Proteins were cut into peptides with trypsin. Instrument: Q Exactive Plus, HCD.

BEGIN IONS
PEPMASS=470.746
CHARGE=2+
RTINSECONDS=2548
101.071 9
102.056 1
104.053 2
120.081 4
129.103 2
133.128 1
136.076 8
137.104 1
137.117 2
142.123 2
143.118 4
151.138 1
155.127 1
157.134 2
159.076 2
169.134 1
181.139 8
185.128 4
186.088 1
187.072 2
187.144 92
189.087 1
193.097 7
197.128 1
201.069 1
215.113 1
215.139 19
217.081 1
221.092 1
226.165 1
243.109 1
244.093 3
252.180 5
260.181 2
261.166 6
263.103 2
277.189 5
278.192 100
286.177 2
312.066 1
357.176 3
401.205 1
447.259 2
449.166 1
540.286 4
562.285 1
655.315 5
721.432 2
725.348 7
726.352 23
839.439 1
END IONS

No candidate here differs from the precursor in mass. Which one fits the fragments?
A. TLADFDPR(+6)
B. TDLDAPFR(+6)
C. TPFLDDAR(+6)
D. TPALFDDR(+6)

Answer: A

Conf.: 99%
Peaks accounted for:
278.192  y2
187.144  a2
726.352  y6
215.139  b2
181.139  y1
261.166  y2-17
655.315  y5
540.286  y4
120.081  immonium F
185.128  internal LA
187.072  internal AD
157.134  internal LA-28
159.076  internal AD-28
286.177  b3
260.181  y2-18
263.103  internal DF
401.205  b4
839.439  y7
449.166  internal ADFD
197.128  b2-18